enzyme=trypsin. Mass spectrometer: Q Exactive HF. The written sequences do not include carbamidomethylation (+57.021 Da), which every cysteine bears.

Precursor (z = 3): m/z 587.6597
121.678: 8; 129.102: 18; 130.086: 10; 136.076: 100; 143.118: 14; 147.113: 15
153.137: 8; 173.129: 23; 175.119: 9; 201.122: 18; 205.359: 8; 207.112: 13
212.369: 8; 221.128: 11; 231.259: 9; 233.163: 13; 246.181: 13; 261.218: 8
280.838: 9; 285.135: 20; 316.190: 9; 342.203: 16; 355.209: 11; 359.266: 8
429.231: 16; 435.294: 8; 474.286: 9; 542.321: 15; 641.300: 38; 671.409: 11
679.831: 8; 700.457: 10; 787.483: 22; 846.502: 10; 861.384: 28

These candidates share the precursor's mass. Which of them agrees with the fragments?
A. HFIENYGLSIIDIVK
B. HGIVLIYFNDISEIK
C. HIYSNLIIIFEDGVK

(A)

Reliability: secure
Interpreted peaks:
ion	m/z
y1 +K	147.113
y2 +V	246.181
y3 +I	359.266
y4 +D	474.286
y6 +II	700.457
y7 +S	787.483
b2 +HF	285.135
b5 +IEN	641.300
b7 +YG	861.384
y1-H2O	129.102
y1-NH3	130.086
LS-CO internal	173.129
LS internal	201.122
IID internal	342.203
SIID internal	429.231
immonium Y	136.076